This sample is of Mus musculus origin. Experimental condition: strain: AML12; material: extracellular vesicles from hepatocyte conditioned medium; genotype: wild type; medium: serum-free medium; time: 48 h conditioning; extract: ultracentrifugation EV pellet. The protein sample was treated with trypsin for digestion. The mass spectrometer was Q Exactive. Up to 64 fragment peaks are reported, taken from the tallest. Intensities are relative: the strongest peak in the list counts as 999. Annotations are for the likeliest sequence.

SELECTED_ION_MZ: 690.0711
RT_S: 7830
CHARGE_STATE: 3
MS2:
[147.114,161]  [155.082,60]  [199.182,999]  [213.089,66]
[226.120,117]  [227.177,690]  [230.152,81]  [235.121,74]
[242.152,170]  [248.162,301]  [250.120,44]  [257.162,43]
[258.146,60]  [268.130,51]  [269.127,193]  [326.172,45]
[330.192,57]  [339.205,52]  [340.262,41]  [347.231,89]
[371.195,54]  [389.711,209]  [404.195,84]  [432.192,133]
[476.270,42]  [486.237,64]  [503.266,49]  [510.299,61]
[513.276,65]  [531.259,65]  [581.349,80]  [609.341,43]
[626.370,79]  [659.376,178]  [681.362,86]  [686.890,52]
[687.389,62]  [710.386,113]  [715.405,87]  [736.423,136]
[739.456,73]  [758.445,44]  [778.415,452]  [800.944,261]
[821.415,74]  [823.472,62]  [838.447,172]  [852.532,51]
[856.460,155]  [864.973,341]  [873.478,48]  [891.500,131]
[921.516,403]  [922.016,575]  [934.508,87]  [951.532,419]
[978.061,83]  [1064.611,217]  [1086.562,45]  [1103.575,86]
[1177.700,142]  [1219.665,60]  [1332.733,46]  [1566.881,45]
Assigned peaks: 147.114 (y1), 248.162 (y2), 347.231 (y3), 510.299 (y4), 681.362 (y6), 778.415 (y7), 389.711 (y7(2+)), 891.500 (y8), 1103.575 (y10), 686.890 (y12(2+)), 736.423 (y13(2+)), 800.944 (y14(2+)), 864.973 (y15(2+)), 921.516 (y16(2+)), 978.061 (y17(2+)), 227.177 (b2), 340.262 (b3), 852.532 (b7), 1177.700 (b10), 230.152 (y2-H2O), 1086.562 (y10-NH3), 856.460 (y15-NH3(2+)), 199.182 (a2), 155.082 (internal PG), 213.089 (internal PD), 242.152 (internal LQ), 269.127 (internal PGN), 326.172 (internal LPD), 371.195 (internal LQE), 432.192 (internal PGNY), 531.259 (internal PGNYV), 687.389 (y12(2+)+i), 922.016 (y16(2+)+i)
Proposed peptides:
1. LLLQEVRLPDLPGNYVTK: confident
Monoisotopic mass: 2067.1728 Da; Mass error: +9.0 ppm; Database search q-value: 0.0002; Protein: Pregnancy zone protein (Pzp, Q61838); Organism: Mus musculus; Observed mass: 2067.191 Da